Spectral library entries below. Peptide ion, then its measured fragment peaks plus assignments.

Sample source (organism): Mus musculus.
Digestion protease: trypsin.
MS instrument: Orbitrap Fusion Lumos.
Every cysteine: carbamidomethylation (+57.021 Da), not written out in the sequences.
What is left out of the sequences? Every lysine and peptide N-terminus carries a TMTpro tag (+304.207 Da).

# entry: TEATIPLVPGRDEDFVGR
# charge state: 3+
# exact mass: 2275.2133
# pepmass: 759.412
#M/Z	Rel. Int.	ion
2119.09	100
478.28	51	y4
1439.72	40	y13-NH3
1130.52	39	y10-NH3
2276.22	35	precursor
451.32	33
548.37	33
707.39	33	b4
1456.75	24	y13
175.12	23	y1
230.17	23
820.47	21	b5
2102.07	20
305.21	19	whole tag
722.35	19	y6
1396.72	18
211.14	18	int IP
1362.76	17
1147.55	17	y10
1300.65	15
323.22	15
110.07	15
606.34	14	b3
1087.51	14
1642.82	14
689.38	14	b4-H2O
183.15	12	int IP-CO
979.48	10
1798.95	9	b14
337.20	9
418.30	8
1741.92	8	y16
406.26	8	b1
300.10	8
136.08	8
1282.64	8
535.30	7	b2
837.37	7	y7
232.11	7
404.28	7
Match confidence: secure

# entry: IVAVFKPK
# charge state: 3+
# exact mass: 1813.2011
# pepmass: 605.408
#M/Z	Rel. Int.	ion
548.37	100	y2
825.44	68
451.32	34	y1
1657.08	32
938.52	21
1052.63	20
305.21	17	whole tag
711.40	15
418.30	15	b1
230.17	14
1109.71	14
640.36	14
768.42	13
388.29	11
852.39	10
588.40	10	b3
687.47	8	b4
517.37	8	b2
1503.97	7
1055.54	7
910.53	7
663.40	6
477.30	6
120.08	6	imm(F)
390.30	6	a1
376.25	6
110.07	6
1266.84	6	b6
834.54	5	b5
136.08	5
1049.62	5
1499.95	5
323.22	5
776.48	5
564.40	5
1396.91	4	y7
1240.79	4
1210.65	4
1297.85	4	y6
1037.59	4
Match confidence: secure